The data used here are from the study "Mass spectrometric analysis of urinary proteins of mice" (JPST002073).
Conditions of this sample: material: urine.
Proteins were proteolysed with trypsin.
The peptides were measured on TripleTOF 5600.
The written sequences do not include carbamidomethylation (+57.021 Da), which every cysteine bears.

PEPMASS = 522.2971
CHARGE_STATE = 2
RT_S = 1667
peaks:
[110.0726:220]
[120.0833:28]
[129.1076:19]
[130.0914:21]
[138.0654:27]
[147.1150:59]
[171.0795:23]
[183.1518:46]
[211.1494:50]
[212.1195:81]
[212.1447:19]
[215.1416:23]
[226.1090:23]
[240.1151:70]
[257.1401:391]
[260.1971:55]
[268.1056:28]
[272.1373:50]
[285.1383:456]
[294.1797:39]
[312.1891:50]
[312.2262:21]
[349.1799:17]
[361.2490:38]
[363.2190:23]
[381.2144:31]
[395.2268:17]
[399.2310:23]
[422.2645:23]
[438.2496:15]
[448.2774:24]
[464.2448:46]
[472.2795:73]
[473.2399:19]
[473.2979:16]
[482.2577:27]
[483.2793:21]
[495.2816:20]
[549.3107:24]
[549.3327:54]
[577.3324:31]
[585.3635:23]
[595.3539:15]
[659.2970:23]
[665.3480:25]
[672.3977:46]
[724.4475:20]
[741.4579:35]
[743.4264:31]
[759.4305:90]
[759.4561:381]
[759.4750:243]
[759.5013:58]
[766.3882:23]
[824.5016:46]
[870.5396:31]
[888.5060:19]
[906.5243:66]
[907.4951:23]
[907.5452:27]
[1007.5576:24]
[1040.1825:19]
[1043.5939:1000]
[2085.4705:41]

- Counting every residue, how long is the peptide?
  It has 9 residues.

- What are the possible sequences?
  HFPLTSTLK
Reliability: 99%
Other contenders: none in contention

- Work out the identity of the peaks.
    110.0726 Imm-H
  120.0833 Imm-F
  147.1150 y1+
  215.1416 int. LT
  257.1401 a2+
  260.1971 y2+
  285.1383 b2+
  361.2490 y3+
  448.2774 y4+
  495.2816 b4+
  549.3327 y5+
  665.3480 b6-H2O+
  741.4579 y7-H2O+
  759.4561 y7+
  766.3882 b7-H2O+
  888.5060 y8-H2O+
  906.5243 y8+
  1043.5939 prec+

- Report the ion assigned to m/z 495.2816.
  m/z 495.2816: b4+, the first 4 residues (HFPL), charge 1+.